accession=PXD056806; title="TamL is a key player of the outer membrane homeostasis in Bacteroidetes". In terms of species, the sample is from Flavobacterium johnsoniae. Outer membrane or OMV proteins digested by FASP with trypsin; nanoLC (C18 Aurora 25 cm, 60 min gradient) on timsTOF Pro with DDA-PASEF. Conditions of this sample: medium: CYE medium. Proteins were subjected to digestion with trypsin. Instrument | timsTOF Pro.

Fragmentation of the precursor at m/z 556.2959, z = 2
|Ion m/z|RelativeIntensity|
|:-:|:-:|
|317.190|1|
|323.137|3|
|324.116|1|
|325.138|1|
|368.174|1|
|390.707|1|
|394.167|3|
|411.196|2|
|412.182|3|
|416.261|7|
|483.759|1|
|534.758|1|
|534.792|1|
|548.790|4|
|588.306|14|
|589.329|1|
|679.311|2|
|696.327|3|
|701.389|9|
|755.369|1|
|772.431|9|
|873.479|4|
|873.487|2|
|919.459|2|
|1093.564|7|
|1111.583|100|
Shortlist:
1. QQT[Dehydrated]ALGDVAAR | 0.35
Observed mass: 1110.577 Da
Labelled peaks: p at 1111.58 | y6 at 588.31 | y7 at 701.39 | y8 at 772.43 | y4 at 416.26 | b4-NH3 at 394.17 | b3-NH3 at 323.14 | b7 at 696.33 | b10-H2O at 919.46 | b4 at 411.20 | y3 at 317.19